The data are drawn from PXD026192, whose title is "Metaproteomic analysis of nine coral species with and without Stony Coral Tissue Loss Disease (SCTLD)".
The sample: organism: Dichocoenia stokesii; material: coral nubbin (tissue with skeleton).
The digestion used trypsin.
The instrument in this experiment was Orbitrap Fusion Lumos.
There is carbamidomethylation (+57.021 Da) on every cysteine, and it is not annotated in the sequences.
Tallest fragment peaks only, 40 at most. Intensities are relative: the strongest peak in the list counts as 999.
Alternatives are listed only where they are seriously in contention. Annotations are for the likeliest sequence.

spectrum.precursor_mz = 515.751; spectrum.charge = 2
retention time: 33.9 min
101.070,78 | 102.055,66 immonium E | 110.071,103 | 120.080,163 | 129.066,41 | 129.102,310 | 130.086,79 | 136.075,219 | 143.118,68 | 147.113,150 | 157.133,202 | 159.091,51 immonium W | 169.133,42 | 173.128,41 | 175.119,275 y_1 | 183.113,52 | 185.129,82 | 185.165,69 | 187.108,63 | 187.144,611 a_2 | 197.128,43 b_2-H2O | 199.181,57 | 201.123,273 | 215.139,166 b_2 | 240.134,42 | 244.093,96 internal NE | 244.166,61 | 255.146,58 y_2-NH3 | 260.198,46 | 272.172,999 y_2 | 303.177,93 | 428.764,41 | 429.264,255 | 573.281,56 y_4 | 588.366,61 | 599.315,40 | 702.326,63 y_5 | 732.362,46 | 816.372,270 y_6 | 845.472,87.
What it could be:
  TLNEWDPR - very high
Formula: C45H67N13O15; Intensity explained: 49%; Bond coverage: 5 of 7; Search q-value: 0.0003; Precursor neutral mass: 1029.487 Da; Order taken from the database: T1-L2, W5-D6